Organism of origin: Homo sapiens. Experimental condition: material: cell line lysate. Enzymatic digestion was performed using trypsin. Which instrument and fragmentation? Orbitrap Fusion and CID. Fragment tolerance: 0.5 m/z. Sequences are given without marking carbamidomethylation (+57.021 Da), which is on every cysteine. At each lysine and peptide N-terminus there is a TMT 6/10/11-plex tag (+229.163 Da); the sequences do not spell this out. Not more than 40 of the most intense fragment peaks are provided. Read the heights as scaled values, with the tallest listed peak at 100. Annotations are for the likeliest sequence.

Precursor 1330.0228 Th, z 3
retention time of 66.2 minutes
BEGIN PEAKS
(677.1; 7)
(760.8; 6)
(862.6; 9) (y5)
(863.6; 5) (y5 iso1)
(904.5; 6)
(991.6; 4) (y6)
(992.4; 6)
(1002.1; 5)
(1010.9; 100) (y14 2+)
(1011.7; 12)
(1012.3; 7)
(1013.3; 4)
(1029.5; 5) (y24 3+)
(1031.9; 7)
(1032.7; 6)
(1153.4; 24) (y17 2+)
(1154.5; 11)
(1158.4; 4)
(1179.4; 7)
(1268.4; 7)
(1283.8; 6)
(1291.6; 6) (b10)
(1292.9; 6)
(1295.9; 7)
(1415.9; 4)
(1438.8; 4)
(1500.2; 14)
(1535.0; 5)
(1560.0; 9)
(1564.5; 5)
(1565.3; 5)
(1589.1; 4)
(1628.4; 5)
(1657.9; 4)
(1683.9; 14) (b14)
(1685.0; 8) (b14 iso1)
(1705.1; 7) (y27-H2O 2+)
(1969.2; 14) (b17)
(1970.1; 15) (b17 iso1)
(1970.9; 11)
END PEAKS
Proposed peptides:
- SSTGDIIQFIYGGDGLDPAAMEGKDEPLEFK: 90%
PTMs: only the fixed ones; Mass error: +0.8 ppm; Share of listed intensity explained: 54%; Bonds covered: 6 of 30; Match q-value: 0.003; Source protein: DNA-directed RNA polymerase III subunit RPC1 (POLR3A, O14802); Residues: 892-922; Species: Homo sapiens; Residues the ladder does not order: S1-I7, Q8-I10, Y11-D14, G15-D17, P18-D25, P27-K31